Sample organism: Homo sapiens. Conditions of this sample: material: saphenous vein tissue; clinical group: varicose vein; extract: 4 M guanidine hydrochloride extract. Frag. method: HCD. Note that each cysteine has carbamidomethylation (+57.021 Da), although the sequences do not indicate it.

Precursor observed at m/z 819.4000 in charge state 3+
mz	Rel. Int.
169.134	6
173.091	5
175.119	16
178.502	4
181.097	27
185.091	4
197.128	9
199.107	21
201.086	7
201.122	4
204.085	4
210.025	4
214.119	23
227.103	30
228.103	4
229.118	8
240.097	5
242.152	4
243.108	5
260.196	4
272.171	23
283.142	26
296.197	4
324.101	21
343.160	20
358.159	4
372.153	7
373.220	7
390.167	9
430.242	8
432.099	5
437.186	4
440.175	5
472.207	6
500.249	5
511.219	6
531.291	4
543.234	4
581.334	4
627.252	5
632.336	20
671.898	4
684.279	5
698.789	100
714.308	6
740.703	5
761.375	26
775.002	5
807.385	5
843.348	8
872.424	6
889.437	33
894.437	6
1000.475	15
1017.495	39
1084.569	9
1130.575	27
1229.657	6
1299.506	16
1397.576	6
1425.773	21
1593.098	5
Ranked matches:
1. (carb)-AVEENQESTPVVIQQETTGTPR [0.99]
Modifications: carbamylation on the N-terminus; Chemical formula: C101H166N30O41; Calculated monoisotopic mass: 2455.1827 Da; Error: -1.8 ppm; Explained intensity: 56%; Protein: Fibronectin (FN1, P02751); Residues: 882-903; Species: Homo sapiens; Measured neutral mass: 2455.178 Da; Order taken from the database: A1-V2, N5-Q6, S8-T9, P10-V11
Peak annotations: 175.119 (y1); 272.171 (y2); 373.220 (y3); 430.242 (y4); 531.291 (y5); 632.336 (y6); 761.375 (y7); 889.437 (y8); 1017.495 (y9); 1130.575 (y10); 1229.657 (y11); 1425.773 (y13); 214.119 (b2); 343.160 (b3); 472.207 (b4); 714.308 (b6); 843.348 (b7); 872.424 (y8-NH3); 1000.475 (y9-NH3); 500.249 (y9-H2O 2+); 169.134 (PV-CO internal); 181.097 (TP-H2O internal); 197.128 (PV internal); 199.107 (TP internal); 201.122 (VE-CO internal); 229.118 (VE internal); 242.152 (IQ internal); 243.108 (NQ internal); 296.197 (PVV internal); 358.159 (VEE internal); 372.153 (ENQ internal)